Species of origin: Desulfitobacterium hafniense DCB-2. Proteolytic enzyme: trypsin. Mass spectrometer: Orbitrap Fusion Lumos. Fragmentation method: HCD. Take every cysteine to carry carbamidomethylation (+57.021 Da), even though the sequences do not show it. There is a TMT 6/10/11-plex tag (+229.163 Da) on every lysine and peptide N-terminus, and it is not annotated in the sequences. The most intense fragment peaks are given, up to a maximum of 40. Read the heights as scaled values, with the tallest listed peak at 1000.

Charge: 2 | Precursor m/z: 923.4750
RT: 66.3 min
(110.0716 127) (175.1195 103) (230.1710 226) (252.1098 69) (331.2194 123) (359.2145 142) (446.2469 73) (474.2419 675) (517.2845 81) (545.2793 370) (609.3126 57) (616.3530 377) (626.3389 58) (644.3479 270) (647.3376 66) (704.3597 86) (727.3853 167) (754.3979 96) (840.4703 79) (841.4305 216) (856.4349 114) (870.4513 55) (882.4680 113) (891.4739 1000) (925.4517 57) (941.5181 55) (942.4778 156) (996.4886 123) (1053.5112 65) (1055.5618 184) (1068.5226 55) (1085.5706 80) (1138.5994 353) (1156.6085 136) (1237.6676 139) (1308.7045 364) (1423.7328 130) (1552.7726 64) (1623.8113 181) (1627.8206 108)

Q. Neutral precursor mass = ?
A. The expression (m/z − 1.00728) × 2 evaluates to 1844.935 Da.

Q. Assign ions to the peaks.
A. 891.4739 -> precursor-CH4SO²⁺, 474.2419 -> b2, 616.3530 -> a4, 545.2793 -> b3, 1308.7045 -> y13-CH4SO, 1138.5994 -> y11-CH4SO, 644.3479 -> b4, 230.1710 -> cleaved tag, 841.4305 -> y8, 1055.5618 -> y10, 727.3853 -> b5-CH4SO, 942.4778 -> y9, 359.2145 -> b1, 1237.6676 -> y12-CH4SO, 1156.6085 -> b10-CH4SO, 1423.7328 -> y14-CH4SO, 110.0716 -> imm H, 331.2194 -> a1, 175.1195 -> y1, 754.3979 -> y7, 517.2845 -> a3, 1085.5706 -> b9-CH4SO, 840.4703 -> b6-CH4SO, 446.2469 -> a2, 626.3389 -> y5, 609.3126 -> y5-NH3, 925.4517 -> y9-NH3, 941.5181 -> b7-CH4SO

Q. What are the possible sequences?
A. EDAVM(ox)LTSGAHNLSR, secure

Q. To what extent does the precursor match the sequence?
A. The m/z should be 923.4700 in theory, so the error is +5.5 ppm.

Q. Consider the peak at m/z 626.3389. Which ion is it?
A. The ion observed at m/z 626.3389 is y5. It represents the last 5 residues (HNLSR), charge 1+.

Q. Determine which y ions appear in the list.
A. y1, y5, y7, y8, y9 and y10.